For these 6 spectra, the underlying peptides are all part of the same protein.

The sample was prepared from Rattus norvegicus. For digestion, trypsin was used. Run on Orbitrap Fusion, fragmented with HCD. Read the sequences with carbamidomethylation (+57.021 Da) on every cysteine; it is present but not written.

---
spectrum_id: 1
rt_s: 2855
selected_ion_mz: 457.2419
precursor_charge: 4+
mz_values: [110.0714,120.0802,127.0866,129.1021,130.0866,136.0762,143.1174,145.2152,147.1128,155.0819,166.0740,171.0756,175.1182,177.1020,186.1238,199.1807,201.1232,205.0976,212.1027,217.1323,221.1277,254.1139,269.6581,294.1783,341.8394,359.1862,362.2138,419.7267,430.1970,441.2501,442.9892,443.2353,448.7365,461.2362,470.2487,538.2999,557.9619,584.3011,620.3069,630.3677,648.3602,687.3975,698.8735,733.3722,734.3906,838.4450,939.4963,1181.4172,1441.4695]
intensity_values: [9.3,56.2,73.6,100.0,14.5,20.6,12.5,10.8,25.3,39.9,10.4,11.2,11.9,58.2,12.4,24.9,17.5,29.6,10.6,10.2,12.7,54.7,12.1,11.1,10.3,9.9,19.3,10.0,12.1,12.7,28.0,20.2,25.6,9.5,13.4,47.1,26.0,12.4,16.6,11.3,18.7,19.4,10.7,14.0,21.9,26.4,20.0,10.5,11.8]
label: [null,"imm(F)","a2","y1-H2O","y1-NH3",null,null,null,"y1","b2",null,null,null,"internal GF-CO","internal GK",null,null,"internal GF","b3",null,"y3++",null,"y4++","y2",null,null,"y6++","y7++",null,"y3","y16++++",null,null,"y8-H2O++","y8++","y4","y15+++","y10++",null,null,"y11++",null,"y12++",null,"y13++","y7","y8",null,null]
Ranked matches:
1. GPGFATKDITN[Deamidated]GKPFFK (99%)

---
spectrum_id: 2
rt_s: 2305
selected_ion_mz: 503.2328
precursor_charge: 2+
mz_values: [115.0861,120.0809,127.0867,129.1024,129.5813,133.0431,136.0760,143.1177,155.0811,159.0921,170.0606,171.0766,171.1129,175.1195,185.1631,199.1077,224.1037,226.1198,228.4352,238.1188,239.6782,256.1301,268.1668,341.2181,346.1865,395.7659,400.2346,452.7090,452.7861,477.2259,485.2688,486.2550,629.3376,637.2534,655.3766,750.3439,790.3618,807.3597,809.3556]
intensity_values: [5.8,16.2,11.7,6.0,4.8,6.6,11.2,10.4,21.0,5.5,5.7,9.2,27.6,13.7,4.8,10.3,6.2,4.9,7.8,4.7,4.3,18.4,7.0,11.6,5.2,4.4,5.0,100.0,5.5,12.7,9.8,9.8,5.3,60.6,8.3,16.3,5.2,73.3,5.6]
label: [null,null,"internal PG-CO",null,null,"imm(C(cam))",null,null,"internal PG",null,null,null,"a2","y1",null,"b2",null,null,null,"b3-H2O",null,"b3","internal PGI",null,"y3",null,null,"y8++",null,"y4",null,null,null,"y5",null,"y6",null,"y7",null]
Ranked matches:
1. TPGICMNGR (99%)

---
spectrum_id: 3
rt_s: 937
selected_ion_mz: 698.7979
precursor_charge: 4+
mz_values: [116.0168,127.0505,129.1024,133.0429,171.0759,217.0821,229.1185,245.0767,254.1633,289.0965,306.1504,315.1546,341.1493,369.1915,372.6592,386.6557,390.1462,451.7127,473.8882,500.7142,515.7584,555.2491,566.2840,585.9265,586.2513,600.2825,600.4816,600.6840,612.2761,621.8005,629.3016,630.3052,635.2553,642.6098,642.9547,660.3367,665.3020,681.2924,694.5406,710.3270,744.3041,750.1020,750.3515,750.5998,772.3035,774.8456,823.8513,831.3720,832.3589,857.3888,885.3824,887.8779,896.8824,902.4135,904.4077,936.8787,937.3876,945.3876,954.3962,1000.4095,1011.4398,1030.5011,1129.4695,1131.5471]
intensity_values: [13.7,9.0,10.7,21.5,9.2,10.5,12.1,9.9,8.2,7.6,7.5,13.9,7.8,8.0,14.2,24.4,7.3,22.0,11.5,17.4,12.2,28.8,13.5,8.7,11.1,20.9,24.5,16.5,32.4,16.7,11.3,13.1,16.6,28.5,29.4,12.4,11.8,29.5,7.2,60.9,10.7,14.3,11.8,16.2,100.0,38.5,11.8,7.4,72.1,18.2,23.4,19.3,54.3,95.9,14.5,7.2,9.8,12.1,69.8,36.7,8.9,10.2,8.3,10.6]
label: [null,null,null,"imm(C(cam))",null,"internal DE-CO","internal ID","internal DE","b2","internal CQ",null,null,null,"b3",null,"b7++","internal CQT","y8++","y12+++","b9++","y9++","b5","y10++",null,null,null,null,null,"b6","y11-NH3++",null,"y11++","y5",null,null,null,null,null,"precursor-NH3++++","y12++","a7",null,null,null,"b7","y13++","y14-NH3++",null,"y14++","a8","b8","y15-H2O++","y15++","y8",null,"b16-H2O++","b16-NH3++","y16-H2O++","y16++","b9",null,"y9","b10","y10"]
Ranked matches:
1. RPDGEGCIDEN[Deamidated]ECQTKPGICENGR (99%)

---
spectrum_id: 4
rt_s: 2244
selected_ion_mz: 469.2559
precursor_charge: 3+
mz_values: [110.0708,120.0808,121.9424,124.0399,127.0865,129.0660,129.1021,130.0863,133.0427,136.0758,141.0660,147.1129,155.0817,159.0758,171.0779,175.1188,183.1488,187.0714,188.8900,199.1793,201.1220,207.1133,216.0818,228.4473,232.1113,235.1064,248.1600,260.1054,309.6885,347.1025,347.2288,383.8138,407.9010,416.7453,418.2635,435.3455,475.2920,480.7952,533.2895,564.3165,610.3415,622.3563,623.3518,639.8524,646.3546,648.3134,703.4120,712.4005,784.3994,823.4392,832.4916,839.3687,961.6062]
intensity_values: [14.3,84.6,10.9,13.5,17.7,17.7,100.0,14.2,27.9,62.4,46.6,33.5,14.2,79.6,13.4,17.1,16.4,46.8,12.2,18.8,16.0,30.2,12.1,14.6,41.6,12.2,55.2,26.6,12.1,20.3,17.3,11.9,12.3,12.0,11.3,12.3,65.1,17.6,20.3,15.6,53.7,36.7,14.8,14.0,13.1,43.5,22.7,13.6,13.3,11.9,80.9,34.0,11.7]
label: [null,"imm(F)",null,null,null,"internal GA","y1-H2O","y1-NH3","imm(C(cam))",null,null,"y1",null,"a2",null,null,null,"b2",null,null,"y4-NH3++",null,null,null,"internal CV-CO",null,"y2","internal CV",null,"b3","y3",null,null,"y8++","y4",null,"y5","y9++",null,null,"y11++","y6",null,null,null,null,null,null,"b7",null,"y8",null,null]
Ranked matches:
1. GQ[Deamidated]CVKPLFGAVTK (98%)

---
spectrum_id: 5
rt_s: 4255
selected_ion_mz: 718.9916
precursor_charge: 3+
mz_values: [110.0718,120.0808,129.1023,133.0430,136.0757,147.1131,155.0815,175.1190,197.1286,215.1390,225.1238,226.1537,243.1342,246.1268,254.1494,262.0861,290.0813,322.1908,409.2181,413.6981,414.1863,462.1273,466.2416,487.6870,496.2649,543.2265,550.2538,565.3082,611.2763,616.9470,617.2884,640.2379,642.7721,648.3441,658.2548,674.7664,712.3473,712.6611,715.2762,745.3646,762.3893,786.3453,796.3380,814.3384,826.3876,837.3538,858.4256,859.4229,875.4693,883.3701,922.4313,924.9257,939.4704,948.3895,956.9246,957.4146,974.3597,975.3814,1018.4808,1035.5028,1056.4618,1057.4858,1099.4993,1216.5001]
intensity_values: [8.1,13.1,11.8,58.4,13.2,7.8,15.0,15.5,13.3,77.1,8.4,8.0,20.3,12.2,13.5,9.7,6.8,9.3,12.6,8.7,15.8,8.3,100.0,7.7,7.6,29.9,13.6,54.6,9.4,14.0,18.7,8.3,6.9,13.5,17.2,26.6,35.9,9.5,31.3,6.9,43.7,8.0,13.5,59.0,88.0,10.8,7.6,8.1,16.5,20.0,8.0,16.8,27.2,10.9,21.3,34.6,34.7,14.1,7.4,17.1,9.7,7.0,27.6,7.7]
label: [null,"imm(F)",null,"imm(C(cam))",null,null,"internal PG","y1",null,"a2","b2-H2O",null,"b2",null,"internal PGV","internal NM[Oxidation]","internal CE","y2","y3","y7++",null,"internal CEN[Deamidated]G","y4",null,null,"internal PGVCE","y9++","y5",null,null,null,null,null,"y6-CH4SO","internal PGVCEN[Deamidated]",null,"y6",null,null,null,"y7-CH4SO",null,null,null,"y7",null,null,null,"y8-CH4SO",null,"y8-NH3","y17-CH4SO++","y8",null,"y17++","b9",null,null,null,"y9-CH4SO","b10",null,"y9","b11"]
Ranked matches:
1. EIPGVCEN[Deamidated]GVCINM[Oxidation]VGSFR (85%)

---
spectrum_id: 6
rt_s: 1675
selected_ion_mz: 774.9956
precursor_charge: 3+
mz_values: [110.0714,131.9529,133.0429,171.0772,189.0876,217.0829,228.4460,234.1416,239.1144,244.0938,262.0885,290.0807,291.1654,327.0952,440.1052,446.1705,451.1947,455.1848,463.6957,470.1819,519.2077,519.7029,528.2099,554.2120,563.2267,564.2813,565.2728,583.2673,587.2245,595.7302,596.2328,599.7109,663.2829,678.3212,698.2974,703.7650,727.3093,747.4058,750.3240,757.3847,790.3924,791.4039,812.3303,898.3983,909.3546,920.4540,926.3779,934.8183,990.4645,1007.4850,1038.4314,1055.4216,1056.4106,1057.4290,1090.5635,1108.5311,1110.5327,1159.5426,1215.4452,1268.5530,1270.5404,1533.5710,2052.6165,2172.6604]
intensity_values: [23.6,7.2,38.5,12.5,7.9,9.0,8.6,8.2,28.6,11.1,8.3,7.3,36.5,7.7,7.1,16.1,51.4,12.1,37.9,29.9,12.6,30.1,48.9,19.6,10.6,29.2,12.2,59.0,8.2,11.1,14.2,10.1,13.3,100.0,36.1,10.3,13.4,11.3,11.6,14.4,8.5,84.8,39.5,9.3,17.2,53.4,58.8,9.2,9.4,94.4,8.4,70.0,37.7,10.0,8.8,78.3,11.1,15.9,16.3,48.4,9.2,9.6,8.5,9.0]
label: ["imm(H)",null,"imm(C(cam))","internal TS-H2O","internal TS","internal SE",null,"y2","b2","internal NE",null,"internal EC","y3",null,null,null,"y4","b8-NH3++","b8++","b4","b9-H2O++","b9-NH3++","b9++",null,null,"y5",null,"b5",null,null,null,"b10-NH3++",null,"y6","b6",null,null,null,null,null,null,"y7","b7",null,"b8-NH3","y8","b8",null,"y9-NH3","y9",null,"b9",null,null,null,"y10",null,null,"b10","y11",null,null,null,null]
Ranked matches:
1. HTACIDNNECTSEINLCGSK (99%)

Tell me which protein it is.
Fibrillin-1 (Fbn1, A6HPX0).